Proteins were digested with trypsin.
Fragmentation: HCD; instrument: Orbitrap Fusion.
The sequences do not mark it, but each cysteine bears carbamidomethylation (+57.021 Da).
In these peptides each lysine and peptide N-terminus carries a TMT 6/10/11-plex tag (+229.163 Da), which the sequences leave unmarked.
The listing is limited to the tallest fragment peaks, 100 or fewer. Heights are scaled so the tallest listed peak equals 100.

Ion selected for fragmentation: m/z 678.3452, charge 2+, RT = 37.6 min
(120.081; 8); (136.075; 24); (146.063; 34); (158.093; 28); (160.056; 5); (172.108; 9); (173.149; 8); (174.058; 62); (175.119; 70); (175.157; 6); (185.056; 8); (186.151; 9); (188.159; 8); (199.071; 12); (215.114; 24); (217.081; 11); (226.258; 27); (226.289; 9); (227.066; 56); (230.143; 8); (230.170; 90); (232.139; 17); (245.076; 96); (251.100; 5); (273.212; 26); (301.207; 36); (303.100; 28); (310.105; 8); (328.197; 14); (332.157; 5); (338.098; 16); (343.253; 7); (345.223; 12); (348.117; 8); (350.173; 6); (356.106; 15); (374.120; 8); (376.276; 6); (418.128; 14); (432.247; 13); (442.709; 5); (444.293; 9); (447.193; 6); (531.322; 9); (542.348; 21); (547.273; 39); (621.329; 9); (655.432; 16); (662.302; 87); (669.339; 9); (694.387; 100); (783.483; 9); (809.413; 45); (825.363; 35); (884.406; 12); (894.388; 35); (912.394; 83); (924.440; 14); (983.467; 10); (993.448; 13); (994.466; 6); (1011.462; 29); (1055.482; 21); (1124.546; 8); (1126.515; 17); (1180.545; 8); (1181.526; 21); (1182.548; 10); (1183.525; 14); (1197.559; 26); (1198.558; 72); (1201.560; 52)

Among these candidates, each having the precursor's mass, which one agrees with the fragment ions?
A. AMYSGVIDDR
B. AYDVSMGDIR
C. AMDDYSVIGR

Option C: AMDDYSVIGR.

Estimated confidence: almost certain
Ion assignments: 136.08 immonium Y; 158.09 y1-NH3; 175.12 y1; 215.11 y2-NH3; 230.17 whole tag; 232.14 y2; 251.10 internal-YS; 273.21 a1; 301.21 b1; 328.20 y3-NH3; 332.16 internal-YSV-H2O; 345.22 y3; 350.17 internal-YSV; 432.25 b2; 444.29 y4; 531.32 y5; 547.27 b3; 662.30 b4; 669.34 prec-H2O^2+; 694.39 y6; 809.41 y7; 825.36 b5; 884.41 a6; 894.39 b6-H2O; 912.39 b6; 924.44 y8; 983.47 a7; 993.45 b7-H2O; 1011.46 b7; 1055.48 y9; 1124.55 b8